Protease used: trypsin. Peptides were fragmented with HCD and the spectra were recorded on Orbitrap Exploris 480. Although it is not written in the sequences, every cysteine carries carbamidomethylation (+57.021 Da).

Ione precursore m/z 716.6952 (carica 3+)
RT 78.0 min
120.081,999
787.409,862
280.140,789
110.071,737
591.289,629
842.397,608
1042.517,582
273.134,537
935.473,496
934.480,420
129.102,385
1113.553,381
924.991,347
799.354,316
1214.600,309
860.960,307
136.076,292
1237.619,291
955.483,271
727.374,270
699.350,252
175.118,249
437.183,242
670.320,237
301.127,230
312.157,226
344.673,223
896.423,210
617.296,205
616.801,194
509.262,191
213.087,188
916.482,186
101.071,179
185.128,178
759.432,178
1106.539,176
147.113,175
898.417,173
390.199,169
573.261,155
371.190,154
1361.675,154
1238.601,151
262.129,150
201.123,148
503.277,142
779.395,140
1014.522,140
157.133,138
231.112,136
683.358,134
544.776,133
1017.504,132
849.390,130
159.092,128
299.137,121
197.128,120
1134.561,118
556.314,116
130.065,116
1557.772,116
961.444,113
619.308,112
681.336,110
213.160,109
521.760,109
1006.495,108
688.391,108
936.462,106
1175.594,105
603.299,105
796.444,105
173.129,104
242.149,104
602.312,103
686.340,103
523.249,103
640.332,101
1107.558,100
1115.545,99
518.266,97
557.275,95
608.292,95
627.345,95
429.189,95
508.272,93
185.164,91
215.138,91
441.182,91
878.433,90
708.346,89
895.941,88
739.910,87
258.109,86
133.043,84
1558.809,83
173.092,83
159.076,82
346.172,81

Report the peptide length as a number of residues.
Length: 20 residues.

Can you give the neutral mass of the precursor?
It comes to 2147.064 Da, via (m/z − 1.00728) × 3.

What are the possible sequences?
AAHPDVPVFTASIDSHLNEK 99%

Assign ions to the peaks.
y1 at 147.11, y3 at 390.20, y4 at 503.28, y5 at 640.33, y6 at 727.37, y7 at 842.40, y8 at 955.48, y9 at 1042.52, y9^2 at 521.76, y10 at 1113.55, y10^2 at 557.28, y11 at 1214.60, y12 at 1361.68, y12^2 at 681.34, y14 at 1557.77, y14^2 at 779.40, b3 at 280.14, b6 at 591.29, b7^2 at 344.67, b8 at 787.41, b9 at 934.48, b10^2 at 518.27, y1-18 at 129.10, y5-17^2 at 312.16, b3-18 at 262.13, b7-18 at 670.32, b10-18 at 1017.50, b10-18^2 at 509.26, b11-18^2 at 544.78, b12-18 at 1175.59, internal AS at 159.08, internal TA at 173.09, internal SI-28 at 173.13, internal VP at 197.13, internal SI at 201.12, internal PD at 213.09, internal PDVPV at 508.27, Imm-H at 110.07, Imm-F at 120.08
Another precursor seems to contribute: NWQELIKPNKVEFSSSSR, charge 3, m/z 717.04; its peaks: y1 at 175.12, b2 at 301.13, b3 at 429.19, y5 at 523.25, y7 at 799.35, y11 at 1237.62